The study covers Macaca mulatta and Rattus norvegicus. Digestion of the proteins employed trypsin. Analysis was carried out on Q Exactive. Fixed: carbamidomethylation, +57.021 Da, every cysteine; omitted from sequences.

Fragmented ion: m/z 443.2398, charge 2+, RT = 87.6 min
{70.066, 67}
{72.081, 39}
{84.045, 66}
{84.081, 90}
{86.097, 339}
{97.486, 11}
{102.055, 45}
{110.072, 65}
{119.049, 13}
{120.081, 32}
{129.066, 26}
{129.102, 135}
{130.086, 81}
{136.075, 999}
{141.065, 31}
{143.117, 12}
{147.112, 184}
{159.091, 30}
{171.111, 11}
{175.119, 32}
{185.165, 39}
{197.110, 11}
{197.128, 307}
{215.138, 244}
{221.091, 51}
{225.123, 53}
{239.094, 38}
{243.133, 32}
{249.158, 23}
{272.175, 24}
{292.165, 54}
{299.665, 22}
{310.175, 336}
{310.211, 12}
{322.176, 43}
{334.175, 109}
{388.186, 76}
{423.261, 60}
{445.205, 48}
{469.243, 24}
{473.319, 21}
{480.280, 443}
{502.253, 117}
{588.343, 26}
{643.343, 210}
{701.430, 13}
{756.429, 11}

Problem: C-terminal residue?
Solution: Residue: lysine (K).

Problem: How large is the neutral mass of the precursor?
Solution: 884.465 Da, where the mass equals 2 times (m/z − 1.00728).

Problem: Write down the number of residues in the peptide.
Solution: The peptide has 7 residues.

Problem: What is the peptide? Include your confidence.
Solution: ELYGLYK - 0.99

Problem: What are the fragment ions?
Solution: 84.045 -> immonium E-H2O; 84.081 -> immonium K-NH3; 86.097 -> immonium L/I; 102.055 -> a1; 129.102 -> y1-H2O; 130.086 -> y1-NH3; 136.075 -> immonium Y; 143.117 -> int GL-CO; 147.112 -> y1; 171.111 -> int GL; 215.138 -> a2; 221.091 -> int YG; 225.123 -> b2-H2O; 243.133 -> b2; 292.165 -> y2-H2O; 310.175 -> y2; 322.176 -> y5++; 334.175 -> int LYG; 388.186 -> b3-H2O; 423.261 -> y3; 445.205 -> b4-H2O; 480.280 -> y4; 643.343 -> y5; 756.429 -> y6

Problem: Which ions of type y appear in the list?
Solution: y1, y2, y3, y4, y5 and y6.

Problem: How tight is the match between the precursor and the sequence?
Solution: Expected m/z 443.2395; deviation +0.8 ppm.

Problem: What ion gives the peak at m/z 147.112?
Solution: m/z 147.112: y1, the last residue (K), charge 1+.